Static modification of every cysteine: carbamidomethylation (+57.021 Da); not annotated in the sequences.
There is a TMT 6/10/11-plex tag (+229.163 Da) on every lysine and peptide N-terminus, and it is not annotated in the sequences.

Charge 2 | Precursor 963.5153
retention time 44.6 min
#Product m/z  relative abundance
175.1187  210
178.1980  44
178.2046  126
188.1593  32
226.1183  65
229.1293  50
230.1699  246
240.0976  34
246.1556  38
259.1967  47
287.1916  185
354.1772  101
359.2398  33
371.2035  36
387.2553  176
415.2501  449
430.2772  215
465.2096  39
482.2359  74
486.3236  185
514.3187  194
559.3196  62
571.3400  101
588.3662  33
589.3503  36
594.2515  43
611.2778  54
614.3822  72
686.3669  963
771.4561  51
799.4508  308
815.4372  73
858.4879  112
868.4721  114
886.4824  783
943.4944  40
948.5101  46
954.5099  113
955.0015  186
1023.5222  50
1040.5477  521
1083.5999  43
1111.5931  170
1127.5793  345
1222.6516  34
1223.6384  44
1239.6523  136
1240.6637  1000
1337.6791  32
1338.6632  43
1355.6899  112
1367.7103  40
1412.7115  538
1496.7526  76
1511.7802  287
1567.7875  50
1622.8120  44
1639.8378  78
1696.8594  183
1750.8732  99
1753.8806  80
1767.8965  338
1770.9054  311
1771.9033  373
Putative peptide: GQVGDLSPQQQEALAR
Posterior probability: 0.99
Also possible: none
Modifications: only the fixed ones
Formula: C78[13C]4H137N24[15N]O28
Share of listed intensity explained: 82%
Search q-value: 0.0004
Protein: SEC14-like protein 4 (Sec14l4, Q8R0F9)
Location: 3-18
Species: Mus musculus
Identified fragments:
175.1187,y1
226.1183,internal-PQ
229.1293,y2-NH3
230.1699,tag ion
246.1556,y2
259.1967,a1
287.1916,b1
354.1772,internal-PQQ
359.2398,y3
387.2553,a2
415.2501,b2
430.2772,y4
482.2359,internal-PQQQ
486.3236,a3
514.3187,b3
559.3196,y5
571.3400,b4
611.2778,internal-PQQQE
686.3669,b5
771.4561,a6
799.4508,b6
815.4372,y7
858.4879,a7
868.4721,b7-H2O
886.4824,b7
943.4944,y8
954.5099,prec-H2O++
955.0015,prec-NH3++
1023.5222,y9-NH3
1040.5477,y9
1083.5999,a9
1111.5931,b9
1127.5793,y10
1222.6516,y11-H2O
1223.6384,y11-NH3
1239.6523,b10
1240.6637,y11
1337.6791,y12-H2O
1338.6632,y12-NH3
1355.6899,y12
1367.7103,b11
1412.7115,y13
1496.7526,b12
1511.7802,y14
1567.7875,b13
1622.8120,y15-NH3
1639.8378,y15

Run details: Sample origin: Mus musculus. Experimental condition: run type: fraction series; material: liver; genotype: Hlcs floxed; time: 24 h fasted; tmt mix: eGFP-injected control and iCre-injected Hlcs liver knockout; fraction: 23. Peptides were generated by digestion with trypsin. The spectra come from Orbitrap Fusion Lumos, and fragmentation was by HCD.